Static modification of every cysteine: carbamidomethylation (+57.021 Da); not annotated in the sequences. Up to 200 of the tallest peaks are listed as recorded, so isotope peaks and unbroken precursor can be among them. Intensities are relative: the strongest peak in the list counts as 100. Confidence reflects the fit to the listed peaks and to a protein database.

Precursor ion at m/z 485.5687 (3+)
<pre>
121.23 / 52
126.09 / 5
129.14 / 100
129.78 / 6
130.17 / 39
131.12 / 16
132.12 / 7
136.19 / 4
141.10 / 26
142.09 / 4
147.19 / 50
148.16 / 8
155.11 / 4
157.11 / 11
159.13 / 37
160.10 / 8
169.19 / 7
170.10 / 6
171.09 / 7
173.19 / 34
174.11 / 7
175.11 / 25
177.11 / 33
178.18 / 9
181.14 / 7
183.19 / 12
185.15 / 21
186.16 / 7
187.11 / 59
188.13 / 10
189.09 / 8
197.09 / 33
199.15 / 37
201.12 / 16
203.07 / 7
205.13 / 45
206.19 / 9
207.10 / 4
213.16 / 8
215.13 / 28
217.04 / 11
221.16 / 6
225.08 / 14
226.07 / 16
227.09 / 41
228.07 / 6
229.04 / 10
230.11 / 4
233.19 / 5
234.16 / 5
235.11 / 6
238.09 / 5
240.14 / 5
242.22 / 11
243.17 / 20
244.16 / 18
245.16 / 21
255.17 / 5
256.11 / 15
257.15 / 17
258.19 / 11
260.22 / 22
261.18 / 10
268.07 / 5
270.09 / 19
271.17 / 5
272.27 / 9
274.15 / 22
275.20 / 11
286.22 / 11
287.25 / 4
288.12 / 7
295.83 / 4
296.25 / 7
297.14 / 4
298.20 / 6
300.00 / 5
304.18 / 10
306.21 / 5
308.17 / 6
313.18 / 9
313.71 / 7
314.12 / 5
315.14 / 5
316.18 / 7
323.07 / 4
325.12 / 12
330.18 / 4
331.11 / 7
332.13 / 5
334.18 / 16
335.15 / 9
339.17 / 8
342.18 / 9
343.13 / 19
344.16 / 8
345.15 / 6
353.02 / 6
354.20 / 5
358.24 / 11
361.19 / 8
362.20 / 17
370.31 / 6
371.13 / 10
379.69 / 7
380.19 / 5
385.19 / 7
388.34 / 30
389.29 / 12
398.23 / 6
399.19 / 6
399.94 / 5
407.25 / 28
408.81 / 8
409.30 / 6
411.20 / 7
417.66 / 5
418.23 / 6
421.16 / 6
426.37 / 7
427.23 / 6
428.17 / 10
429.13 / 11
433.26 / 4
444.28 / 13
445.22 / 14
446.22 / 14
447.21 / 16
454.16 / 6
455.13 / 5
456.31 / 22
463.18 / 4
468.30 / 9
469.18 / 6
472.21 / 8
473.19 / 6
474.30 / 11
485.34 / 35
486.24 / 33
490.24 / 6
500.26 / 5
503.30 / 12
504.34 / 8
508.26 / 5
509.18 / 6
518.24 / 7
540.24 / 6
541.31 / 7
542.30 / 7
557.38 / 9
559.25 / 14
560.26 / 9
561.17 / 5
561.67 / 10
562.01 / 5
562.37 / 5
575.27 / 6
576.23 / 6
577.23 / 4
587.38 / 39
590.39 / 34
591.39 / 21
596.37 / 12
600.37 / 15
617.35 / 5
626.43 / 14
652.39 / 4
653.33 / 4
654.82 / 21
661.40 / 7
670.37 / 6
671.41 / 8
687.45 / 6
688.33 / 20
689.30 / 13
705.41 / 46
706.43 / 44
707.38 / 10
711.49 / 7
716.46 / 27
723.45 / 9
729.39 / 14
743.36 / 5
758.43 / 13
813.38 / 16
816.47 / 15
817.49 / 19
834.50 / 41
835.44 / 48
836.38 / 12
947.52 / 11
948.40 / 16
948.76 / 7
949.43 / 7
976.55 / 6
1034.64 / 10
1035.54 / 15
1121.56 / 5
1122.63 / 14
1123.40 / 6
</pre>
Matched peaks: 147.19 = y(1); 260.22 = y(2); 388.34 = y(3); 503.30 = y(4); 590.39 = y(5); 705.41 = y(6); 834.50 = y(7); 947.52 = y(8); 474.30 = y(8)++; 1034.64 = y(9); 1121.56 = y(10); 205.13 = b(2); 334.18 = b(3); 421.16 = b(4); 508.26 = b(5); 129.14 = y(1)-H2O; 242.22 = y(2)-H2O; 187.11 = b(2)-H2O; 316.18 = b(3)-H2O; 490.24 = b(5)-H2O; 177.11 = a(2); 306.21 = a(3); 654.82 = b(12)++ or y(12)++
Best match: FGESSLEDSDKLK
Probability: 99%
PTMs: none | Calculated monoisotopic mass: 1453.6937 Da | Precursor error: -6.4 ppm | Explained intensity: 22% | Bonds covered: 11 of 12 | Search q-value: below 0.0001 | Protein: DUF6815 domain-containing protein (AB1Y20_007613, A0AB34IVD7) | Location: 238-250 | Neutral mass: 1453.684 Da

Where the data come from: Sample: Prymnesium parvum. Cleavage enzyme: trypsin. MS2 spectra: HCD, acquired on Orbitrap Fusion. The fragment scans are low resolution (about ±0.5 m/z).